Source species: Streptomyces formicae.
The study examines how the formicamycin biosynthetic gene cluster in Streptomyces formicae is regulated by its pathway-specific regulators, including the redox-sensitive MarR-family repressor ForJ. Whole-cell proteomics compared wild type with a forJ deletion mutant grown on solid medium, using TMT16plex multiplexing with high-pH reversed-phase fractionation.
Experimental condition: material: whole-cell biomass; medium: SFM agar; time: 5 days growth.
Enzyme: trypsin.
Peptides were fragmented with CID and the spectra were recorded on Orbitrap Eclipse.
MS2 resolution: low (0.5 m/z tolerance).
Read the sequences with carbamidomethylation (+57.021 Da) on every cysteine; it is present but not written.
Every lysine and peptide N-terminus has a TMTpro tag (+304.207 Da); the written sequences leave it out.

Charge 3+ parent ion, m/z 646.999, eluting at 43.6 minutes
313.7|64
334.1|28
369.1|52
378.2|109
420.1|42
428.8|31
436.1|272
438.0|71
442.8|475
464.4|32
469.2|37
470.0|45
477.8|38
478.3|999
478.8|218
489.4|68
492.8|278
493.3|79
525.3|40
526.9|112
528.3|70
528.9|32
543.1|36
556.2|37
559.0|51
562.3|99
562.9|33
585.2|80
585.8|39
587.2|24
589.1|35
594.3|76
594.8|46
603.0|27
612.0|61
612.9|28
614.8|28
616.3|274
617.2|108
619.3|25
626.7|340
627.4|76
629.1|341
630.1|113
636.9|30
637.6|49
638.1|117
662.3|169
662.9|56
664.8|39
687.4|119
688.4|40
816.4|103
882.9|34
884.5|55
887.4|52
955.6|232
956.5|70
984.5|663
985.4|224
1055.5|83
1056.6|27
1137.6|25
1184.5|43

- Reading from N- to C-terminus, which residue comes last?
  Arginine (R)

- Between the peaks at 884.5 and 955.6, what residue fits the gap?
  The gap comes to 71.1. The residue that fits is alanine (A), residue mass 71.0.

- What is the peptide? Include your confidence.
  1. ALHEEAPAEAPASADR (confidence 99%)

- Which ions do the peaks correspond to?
  m/z 616.3: y6
m/z 687.4: y7 +A
m/z 816.4: y8 +E
m/z 887.4: y9 +A
m/z 984.5: y10 +P
m/z 492.8: y10++
m/z 1055.5: y11 +A
m/z 528.3: y11++
m/z 1184.5: y12 +E
m/z 489.4: b2 +AL
m/z 313.7: b3++ +H
m/z 378.2: b4++ +E
m/z 884.5: b5 +E
m/z 442.8: b5++
m/z 955.6: b6 +A
m/z 478.3: b6++
m/z 526.9: b7++ +P
m/z 562.3: b8++ +A
m/z 626.7: b9++ +E
m/z 662.3: b10++ +A
m/z 882.9: b15++
m/z 617.2: y6 13C
m/z 688.4: y7 13C
m/z 956.5: b6 13C
m/z 985.4: y10 13C
m/z 1056.6: y11 13C